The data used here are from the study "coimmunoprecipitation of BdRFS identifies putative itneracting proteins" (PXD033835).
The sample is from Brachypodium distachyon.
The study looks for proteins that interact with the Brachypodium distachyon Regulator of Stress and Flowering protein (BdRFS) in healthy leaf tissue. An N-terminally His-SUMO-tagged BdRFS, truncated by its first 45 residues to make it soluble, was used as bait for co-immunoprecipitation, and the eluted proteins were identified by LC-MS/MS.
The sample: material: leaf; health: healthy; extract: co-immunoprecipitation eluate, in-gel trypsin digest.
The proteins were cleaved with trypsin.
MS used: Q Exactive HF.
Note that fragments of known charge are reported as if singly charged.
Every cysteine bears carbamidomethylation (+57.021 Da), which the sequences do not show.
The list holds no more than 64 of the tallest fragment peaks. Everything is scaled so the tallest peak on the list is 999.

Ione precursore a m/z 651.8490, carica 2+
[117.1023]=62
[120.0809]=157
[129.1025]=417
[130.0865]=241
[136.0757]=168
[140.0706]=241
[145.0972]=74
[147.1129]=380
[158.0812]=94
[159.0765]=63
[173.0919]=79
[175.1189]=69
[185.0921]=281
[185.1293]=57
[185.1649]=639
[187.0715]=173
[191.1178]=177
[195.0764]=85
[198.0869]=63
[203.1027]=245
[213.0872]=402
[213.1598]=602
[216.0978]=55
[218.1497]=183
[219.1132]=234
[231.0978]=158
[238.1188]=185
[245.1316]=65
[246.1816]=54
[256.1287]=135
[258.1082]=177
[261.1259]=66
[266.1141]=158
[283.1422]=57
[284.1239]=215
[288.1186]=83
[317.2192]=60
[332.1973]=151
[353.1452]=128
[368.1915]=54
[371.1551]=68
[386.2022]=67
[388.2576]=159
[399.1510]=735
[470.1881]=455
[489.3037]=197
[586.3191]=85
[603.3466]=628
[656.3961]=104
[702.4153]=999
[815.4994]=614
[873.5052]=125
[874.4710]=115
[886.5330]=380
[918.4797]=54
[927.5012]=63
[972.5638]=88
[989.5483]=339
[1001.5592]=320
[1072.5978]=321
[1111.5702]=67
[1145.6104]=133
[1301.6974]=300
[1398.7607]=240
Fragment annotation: 129.10: y1-H2O, 130.09: y1-NH3, 145.10: int TA-CO, 147.11: y1, 159.08: int TG, 173.09: int TA, 185.13: int AL, 185.16: int LV-CO, 187.07: int AD, 198.09: int NT-H2O, 203.10: a2, 213.09: b2-H2O, 213.16: int LV, 216.10: int NT, 218.15: y2, 231.10: b2, 258.11: int ADA, 284.12: b3-H2O, 288.12: int TAD, 386.20: int NTGL, 388.26: y4, 399.15: b4-H2O, 470.19: b5-H2O, 489.30: y5, 586.32: y6-NH3, 603.35: y6, 702.42: y7, 815.50: y8, 886.53: y9, 1001.56: y10, 1072.60: y11
Candidate: ETADALVNTGLAK
Confidence: very high, 99%
Competing matches: none found
Error: +0.6 ppm
Protein: Alpha-galactosidase (LOC100831756, I1I514)
Position in protein: 79-91
Measured neutral mass: 1301.683 Da
Stretches of unproven order: E1-T2, G10-L11